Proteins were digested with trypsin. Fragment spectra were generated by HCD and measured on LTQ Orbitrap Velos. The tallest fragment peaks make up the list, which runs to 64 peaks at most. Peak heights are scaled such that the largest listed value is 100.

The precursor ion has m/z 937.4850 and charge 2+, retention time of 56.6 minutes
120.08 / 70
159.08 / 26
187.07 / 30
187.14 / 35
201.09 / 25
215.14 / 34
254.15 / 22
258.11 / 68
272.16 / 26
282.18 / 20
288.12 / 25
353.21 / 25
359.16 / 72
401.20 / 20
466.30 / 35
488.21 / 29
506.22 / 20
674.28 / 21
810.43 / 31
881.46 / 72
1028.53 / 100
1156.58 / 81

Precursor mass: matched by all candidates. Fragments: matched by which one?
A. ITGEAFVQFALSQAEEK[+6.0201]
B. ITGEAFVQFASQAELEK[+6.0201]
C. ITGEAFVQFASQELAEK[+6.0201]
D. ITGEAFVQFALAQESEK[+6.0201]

C fits best. Series b and y, matched ions: 8 for A, 8 for B, 10 for C and 8 for D.

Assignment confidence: 99%
Explained peaks: imm(F) = 120.08, internal TG = 159.08, internal GE = 187.07, a2 = 187.14, internal EA = 201.09, b2 = 215.14, b3-H2O = 254.15, internal QE = 258.11, b3 = 272.16, y2 = 282.18, internal TGE = 288.12, y3 = 353.21, internal TGEA = 359.16, b4 = 401.20, y4 = 466.30, y7 = 810.43, y8 = 881.46, y9 = 1028.53, y10 = 1156.58